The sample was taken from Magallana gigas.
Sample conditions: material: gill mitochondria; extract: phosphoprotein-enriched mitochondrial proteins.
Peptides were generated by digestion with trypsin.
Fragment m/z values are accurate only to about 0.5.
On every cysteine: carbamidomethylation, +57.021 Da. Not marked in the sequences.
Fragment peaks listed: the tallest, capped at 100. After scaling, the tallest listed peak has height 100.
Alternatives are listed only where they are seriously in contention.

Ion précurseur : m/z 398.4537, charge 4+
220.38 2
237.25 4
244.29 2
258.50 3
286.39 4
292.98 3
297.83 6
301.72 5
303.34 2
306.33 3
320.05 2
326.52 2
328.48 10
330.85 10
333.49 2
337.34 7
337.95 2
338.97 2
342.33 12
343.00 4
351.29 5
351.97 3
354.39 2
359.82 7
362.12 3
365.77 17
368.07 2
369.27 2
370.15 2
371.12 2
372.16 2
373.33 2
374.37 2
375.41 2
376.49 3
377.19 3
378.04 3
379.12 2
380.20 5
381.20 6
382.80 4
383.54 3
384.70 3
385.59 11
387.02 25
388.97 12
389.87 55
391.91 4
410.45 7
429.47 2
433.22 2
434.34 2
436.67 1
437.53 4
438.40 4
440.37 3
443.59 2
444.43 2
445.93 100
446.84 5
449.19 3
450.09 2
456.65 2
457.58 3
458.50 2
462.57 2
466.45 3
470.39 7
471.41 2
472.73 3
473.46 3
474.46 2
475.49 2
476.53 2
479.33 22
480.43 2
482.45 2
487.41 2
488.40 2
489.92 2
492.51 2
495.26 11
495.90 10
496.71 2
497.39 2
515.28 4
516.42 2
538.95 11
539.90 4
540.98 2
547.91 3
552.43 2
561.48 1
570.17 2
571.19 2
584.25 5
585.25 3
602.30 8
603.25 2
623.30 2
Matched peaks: y7++ (445.93), y8++ +V (495.26), y8+++ (330.85), y9++ +S (538.95), b4 (515.28), b5 +S (602.30), b7++ +VA (387.02), b6-H2O++ (342.33), b5 isotope (603.25)
Assignment: KQEESVAKQEQMR - 0.95
Mods: none
Formula: C64H111N21O24S
Calculated monoisotopic mass: 1589.7832 Da
Mass error: +1.6 ppm
Explained intensity: 33%
Backbone bonds with an ion: 4 of 12
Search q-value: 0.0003
Neutral mass: 1589.786 Da